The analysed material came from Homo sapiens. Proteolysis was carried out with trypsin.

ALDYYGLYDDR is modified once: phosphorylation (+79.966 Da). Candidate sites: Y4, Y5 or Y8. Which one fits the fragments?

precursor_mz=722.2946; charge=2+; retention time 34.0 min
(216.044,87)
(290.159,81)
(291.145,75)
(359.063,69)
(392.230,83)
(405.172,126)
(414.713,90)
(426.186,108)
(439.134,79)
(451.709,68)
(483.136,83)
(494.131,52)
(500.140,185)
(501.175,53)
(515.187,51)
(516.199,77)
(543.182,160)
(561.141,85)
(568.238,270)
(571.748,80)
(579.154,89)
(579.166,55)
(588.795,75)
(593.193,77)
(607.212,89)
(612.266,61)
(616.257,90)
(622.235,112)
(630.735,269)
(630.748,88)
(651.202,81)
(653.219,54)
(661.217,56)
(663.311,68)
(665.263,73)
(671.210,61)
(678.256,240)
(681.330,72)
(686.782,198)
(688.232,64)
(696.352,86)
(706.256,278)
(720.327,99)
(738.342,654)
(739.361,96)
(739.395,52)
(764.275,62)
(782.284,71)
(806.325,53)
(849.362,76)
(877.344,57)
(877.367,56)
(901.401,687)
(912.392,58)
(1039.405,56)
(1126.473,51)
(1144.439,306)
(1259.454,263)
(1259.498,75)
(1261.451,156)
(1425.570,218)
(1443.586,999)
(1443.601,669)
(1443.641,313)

Compatible with b4 at 543.182 and y7 at 901.401: Y4. Not compatible: Y5. The assignment to Y4 agrees with b5 at 706.256, y6 at 738.342 and y7 at 901.401, while the assignment to Y8 does not. Assigned site Y4: ALDY[+79.9663]YGLYDDR.

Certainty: 99%
Marked peaks: 405.172 [y3], 568.238 [y4], 681.330 [y5], 738.342 [y6], 901.401 [y7], 1144.439 [y8], 1259.454 [y9], 686.782 [y10²⁺], 543.182 [b4], 706.256 [b5], 1039.405 [b8], 663.311 [y5-H2O], 720.327 [y6-H2O], 678.256 [y10-NH3²⁺], 688.232 [b5-H2O], 515.187 [a4], 1443.586 [parent], 216.044 [imm Y(ph)]